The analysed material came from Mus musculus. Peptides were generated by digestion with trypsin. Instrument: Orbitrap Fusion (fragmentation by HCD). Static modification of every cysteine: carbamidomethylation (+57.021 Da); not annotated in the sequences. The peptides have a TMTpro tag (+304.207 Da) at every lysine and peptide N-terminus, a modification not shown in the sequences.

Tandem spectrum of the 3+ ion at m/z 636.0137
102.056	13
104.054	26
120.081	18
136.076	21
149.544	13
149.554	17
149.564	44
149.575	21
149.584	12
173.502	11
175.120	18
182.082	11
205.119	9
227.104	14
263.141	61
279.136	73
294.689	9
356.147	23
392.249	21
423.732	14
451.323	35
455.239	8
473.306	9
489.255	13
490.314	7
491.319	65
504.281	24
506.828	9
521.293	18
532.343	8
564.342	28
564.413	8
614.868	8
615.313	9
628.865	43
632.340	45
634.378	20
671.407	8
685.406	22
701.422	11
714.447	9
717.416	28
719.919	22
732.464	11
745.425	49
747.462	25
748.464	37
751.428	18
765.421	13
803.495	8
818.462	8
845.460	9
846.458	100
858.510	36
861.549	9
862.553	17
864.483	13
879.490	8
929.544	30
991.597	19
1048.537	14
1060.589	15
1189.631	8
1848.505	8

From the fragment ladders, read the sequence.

The precursor has m/z 636.0137 and charge 3+, which gives a neutral mass of 1905.019 Da.

With water plus a proton (19.018) as the starting point, the y ladder from the C-terminus reads:
y1 175.120: +156.102 = R
y? 504.281: +329.161 = an unresolved gap
y? 632.340: +128.059 = Q
y? 745.425: +113.085 = L/I
y? 858.510: +113.085 = L/I
y? 929.544: +71.034 = A
y? 1060.589: +131.045 = M
y? 1189.631: +129.042 = E
MH+ exceeds the last y ion by 716.40, corresponding to an unresolved gap

b series, N-terminal residue first, counted from a proton (1.007):
b1 392.249: +391.242 = S with the terminal +304.21
b2 491.319: +99.070 = V
b4 717.416: +226.097 = tentatively E + P, order unknown
b5 846.458: +129.042 = E
b7 1048.537: +202.079 = tentatively A + M, or T + T, order unknown

The steps fix SV<gap 226.097>EMALLQ<gap 329.161>R, where a mass stands for residues that they leave open. Mass does not tell L from I, so L stands for either.

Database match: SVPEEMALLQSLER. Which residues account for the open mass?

PE weighs 226.095, for the gap of 226.097.
SLE weighs 329.159, for the gap of 329.161.
Whole peptide: calculated 1905.020 Da, measured 1905.019.

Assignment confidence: secure, 99%
Assigned peaks: 175.120 y1 | 504.281 y4 | 632.340 y5 | 745.425 y6 | 858.510 y7 | 929.544 y8 | 1060.589 y9 | 1189.631 y10 | 392.249 b1 | 491.319 b2 | 717.416 b4 | 846.458 b5 | 1048.537 b7 | 615.313 y5-NH3 | 473.306 b2-H2O | 818.462 a5 | 356.147 internal-PEE | 102.056 imm. E | 104.054 imm. M